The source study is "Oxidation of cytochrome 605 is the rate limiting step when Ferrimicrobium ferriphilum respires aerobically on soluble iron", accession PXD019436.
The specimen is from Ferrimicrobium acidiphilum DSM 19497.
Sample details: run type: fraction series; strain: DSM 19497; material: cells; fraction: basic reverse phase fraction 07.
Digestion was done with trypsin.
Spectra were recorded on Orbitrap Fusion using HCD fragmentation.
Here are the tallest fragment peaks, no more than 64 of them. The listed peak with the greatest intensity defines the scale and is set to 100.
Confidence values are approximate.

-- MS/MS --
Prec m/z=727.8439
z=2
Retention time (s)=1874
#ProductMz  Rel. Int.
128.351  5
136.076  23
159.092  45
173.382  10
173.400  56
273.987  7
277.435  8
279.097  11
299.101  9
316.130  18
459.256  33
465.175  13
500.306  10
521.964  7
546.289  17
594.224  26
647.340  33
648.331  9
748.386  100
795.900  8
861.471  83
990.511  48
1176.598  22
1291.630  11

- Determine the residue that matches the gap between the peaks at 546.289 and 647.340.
  That is a gap of 101.051, so it matches threonine (T) (residue mass 101.048).

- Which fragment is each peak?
  459.256 [y5], 546.289 [y6 +S], 647.340 [y7 +T], 748.386 [y8 +T], 861.471 [y9 +L], 990.511 [y10 +E], 1176.598 [y11 +W], 1291.630 [y12 +D], 279.097 [b2 +YD], 465.175 [b3 +W], 594.224 [b4 +E], 316.130 [internal-WE], 136.076 [immonium Y], 159.092 [immonium W]

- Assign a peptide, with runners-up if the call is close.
  YDWELTTSPSGAK
Certainty: 99%

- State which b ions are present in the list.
  b2, b3 and b4.

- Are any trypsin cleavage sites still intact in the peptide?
  Zero missed sites.

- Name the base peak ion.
  For m/z 748.386, the assignment is y8: the last 8 residues (TTSPSGAK), charge 1+.

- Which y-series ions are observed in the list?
  y5, y6, y7, y8, y9, y10, y11 and y12.